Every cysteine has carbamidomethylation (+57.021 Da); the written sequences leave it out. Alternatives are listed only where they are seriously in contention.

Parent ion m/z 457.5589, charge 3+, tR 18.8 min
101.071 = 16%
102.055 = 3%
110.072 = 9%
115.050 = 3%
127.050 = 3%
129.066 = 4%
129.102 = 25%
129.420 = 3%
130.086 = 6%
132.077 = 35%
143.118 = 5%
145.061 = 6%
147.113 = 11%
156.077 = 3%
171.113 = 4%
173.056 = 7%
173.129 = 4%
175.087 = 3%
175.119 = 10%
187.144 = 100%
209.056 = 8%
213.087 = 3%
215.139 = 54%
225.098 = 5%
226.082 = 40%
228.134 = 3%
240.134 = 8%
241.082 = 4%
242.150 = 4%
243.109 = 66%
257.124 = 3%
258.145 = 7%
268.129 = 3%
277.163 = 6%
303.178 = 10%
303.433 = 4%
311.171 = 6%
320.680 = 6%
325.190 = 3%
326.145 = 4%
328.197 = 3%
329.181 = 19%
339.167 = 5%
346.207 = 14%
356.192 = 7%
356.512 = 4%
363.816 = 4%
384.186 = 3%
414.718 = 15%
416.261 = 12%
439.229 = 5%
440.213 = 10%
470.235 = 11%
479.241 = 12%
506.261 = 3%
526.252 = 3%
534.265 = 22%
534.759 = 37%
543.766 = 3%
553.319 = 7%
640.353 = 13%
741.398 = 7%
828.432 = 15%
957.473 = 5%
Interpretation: DGLQESTSHLQR - 99%
Modified residues: none; Molecular formula: C55H91N19O22; Theoretical neutral mass: 1369.6586 Da; Share of listed intensity explained: 28%; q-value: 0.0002; Neutral mass: 1369.655 Da; Stretches of unproven order: D1-G2, L3-Q4
Assigned peaks:
101.071 = 16% [Q immonium]
102.055 = 3% [E immonium]
110.072 = 9% [H immonium]
115.050 = 3% [unassigned]
127.050 = 3% [unassigned]
129.066 = 4% [unassigned]
129.102 = 25% [unassigned]
129.420 = 3% [unassigned]
130.086 = 6% [unassigned]
132.077 = 35% [unassigned]
143.118 = 5% [unassigned]
145.061 = 6% [a2+]
147.113 = 11% [unassigned]
156.077 = 3% [unassigned]
171.113 = 4% [unassigned]
173.056 = 7% [b2+]
173.129 = 4% [unassigned]
175.087 = 3% [unassigned]
175.119 = 10% [y1+]
187.144 = 100% [unassigned]
209.056 = 8% [unassigned]
213.087 = 3% [unassigned]
215.139 = 54% [unassigned]
225.098 = 5% [unassigned]
226.082 = 40% [unassigned]
228.134 = 3% [unassigned]
240.134 = 8% [unassigned]
241.082 = 4% [unassigned]
242.150 = 4% [unassigned]
243.109 = 66% [unassigned]
257.124 = 3% [unassigned]
258.145 = 7% [a3+]
268.129 = 3% [b3-H2O+]
277.163 = 6% [y4++]
303.178 = 10% [y2+]
303.433 = 4% [unassigned]
311.171 = 6% [unassigned]
320.680 = 6% [y5++]
325.190 = 3% [unassigned]
326.145 = 4% [int TSH]
328.197 = 3% [unassigned]
329.181 = 19% [unassigned]
339.167 = 5% [unassigned]
346.207 = 14% [unassigned]
356.192 = 7% [unassigned]
356.512 = 4% [unassigned]
363.816 = 4% [unassigned]
384.186 = 3% [unassigned]
414.718 = 15% [y7++]
416.261 = 12% [y3+]
439.229 = 5% [int TSHL]
440.213 = 10% [unassigned]
470.235 = 11% [y8-H2O++]
479.241 = 12% [y8++]
506.261 = 3% [unassigned]
526.252 = 3% [unassigned]
534.265 = 22% [y9-H2O++]
534.759 = 37% [unassigned]
543.766 = 3% [unassigned]
553.319 = 7% [y4+]
640.353 = 13% [y5+]
741.398 = 7% [y6+]
828.432 = 15% [y7+]
957.473 = 5% [y8+]

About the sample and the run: Peptides were produced with trypsin as the protease. Spectra were acquired on Q Exactive HF-X.